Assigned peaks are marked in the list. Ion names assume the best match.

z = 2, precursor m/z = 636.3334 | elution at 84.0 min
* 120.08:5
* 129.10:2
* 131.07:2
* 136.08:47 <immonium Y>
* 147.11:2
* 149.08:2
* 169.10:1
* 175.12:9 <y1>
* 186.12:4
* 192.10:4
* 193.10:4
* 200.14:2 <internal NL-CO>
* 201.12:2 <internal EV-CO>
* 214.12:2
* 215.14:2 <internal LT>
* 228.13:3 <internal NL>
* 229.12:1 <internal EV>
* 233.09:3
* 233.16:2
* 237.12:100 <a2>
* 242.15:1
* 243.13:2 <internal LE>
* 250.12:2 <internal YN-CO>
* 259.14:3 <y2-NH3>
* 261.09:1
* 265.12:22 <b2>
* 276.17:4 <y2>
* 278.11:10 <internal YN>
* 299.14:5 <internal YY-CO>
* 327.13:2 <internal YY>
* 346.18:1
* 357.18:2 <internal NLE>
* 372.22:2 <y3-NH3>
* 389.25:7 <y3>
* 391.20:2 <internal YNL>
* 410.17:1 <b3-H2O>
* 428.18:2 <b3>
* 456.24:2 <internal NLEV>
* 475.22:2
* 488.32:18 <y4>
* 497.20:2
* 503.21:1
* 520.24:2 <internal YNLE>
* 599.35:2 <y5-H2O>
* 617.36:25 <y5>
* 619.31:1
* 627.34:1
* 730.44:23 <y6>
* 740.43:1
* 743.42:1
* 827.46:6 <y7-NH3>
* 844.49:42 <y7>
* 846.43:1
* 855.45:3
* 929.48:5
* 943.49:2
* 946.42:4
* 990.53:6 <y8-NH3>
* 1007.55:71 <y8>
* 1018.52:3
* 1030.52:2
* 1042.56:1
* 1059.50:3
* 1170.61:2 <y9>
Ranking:
  TYYNLEVLTR (99%)
Modified residues: none | Mass error: -2.8 ppm | Matched intensity: 86% | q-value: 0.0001

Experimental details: Sampled organism(s): Marchantia polymorpha. Peptides were produced with trypsin as the protease. Fragmentation was carried out by HCD, with Orbitrap Exploris 480 as the instrument.